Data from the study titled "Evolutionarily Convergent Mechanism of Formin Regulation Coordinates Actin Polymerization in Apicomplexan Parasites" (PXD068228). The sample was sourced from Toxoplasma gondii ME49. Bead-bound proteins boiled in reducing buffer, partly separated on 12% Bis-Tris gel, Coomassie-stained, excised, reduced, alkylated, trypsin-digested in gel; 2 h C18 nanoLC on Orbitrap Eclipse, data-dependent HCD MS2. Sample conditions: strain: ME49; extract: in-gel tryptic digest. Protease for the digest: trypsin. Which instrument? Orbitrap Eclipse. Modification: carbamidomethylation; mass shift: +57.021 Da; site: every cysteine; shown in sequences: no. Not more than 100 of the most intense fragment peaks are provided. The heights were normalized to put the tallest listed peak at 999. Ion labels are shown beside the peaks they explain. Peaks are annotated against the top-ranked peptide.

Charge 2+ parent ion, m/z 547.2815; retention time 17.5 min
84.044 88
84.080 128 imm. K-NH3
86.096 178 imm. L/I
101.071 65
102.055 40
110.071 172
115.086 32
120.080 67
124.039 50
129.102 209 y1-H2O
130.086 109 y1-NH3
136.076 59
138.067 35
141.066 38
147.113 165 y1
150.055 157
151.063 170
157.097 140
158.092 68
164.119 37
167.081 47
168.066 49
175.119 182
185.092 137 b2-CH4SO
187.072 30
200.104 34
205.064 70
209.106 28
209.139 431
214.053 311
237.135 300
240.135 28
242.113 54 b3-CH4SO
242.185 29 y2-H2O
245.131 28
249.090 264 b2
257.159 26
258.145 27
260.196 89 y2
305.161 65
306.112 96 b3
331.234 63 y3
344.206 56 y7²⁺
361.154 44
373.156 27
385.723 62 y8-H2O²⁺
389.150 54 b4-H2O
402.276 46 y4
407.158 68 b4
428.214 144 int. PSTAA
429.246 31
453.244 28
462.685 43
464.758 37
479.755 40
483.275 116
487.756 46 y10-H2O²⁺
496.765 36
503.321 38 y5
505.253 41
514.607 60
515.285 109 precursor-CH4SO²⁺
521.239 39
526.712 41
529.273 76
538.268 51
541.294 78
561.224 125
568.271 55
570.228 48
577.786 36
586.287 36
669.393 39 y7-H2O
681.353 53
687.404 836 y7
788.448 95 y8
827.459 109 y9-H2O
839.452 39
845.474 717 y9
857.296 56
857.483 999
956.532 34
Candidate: TM[+15.9949]GTPSTAAIK
Certainty: 0.99
Modified residues: oxidation on M2
Calculated monoisotopic mass: 1092.5485 Da
Precursor error: -0.1 ppm
Share of listed intensity explained: 43%
Bond coverage: 8 of 10
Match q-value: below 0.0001
Protein match: DnaJ domain-containing protein (TGME49_267430, S8EVU5)
Protein positions: 285-295
Species: Toxoplasma gondii
Neutral mass: 1092.548 Da